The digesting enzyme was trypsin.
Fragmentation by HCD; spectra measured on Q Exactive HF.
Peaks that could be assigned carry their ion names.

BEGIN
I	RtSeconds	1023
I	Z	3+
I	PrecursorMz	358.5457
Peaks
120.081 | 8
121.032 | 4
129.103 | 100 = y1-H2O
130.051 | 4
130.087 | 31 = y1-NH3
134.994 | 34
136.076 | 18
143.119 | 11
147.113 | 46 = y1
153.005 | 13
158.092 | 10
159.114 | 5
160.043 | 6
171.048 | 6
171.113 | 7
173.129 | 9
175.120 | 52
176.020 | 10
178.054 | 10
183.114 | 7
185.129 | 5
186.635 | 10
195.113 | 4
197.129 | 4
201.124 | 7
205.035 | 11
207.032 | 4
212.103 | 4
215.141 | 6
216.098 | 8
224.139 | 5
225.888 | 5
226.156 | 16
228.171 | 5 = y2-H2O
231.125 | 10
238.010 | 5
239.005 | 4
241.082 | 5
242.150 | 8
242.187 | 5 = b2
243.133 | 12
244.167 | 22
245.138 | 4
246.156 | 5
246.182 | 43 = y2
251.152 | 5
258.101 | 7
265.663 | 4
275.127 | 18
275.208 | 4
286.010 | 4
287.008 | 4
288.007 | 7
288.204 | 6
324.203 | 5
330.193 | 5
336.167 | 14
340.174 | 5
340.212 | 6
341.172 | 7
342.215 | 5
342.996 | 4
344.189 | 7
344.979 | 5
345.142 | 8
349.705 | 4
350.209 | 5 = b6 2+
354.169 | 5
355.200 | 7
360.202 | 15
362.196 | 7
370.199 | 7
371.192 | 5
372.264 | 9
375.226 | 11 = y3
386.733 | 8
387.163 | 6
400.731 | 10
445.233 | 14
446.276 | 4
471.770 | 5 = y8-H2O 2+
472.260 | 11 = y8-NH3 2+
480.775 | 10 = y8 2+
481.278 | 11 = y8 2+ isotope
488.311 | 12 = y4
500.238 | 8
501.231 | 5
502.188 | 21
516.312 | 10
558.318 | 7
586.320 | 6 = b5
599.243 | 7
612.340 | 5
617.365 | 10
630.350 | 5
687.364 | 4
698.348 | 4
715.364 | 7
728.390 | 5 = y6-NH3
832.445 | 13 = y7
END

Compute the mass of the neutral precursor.
Evaluating 3 × (m/z − 1.00728) gives 1072.615 Da.

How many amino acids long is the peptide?
Residue count: 9.

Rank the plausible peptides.
#1 IKSQELEVK (prob. 99%)

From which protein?
Cytoplasmic dynein 1 heavy chain 1 (DYNC1H1, Q14204), residues 3224 to 3232.

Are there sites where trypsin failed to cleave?
1 (after K2).

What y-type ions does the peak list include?
y1, y2, y3, y4, y7 and y8.

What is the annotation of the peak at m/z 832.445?
Assignment for m/z 832.445: y7, i.e. the last 7 residues (SQELEVK), charge 1+.